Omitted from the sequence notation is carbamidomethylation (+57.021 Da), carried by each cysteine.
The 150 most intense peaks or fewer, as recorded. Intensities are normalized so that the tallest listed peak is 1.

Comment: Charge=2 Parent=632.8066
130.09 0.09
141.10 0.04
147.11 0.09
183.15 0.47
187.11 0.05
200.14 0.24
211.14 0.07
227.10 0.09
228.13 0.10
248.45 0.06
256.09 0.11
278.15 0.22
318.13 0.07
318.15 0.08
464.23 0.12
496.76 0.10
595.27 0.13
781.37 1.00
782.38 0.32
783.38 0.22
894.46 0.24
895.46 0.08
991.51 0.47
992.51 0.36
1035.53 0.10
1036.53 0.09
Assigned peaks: 781.37 y6, 183.15 int PI-CO, 991.51 y8, 992.51 y8 isotope, 782.38 y6 isotope, 894.46 y7, 783.38 y6 2nd isotope, 278.15 y2, 595.27 y4, 464.23 y3, 256.09 b3-H2O, 227.10 int EP, 147.11 y1, 130.09 y1-NH3, 318.15 int SVM, 895.46 y7 isotope, 318.13 int MW, 211.14 int PI, 187.11 int SV
Peptide call: GSEPISVMWMK (high)
Modifications: none
Elemental formula: C56H89N13O16S2
Theoretical neutral mass: 1263.5992 Da
Error: -0.4 ppm
Share of listed intensity explained: 86%
Cleavages seen: 7 of 10
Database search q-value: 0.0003
Taxon: Mus musculus
Neutral mass: 1263.599 Da
Residues the ladder does not order: G1-E3, S6-V7

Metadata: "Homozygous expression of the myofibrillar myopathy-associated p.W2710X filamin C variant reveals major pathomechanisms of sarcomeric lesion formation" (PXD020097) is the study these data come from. The sample was prepared from Mus musculus. Recorded for this sample: material: soleus muscle fiber sarcoplasm, laser-microdissected; extract: tryptic digest. The digest was prepared with trypsin. The peptides were measured on Q Exactive.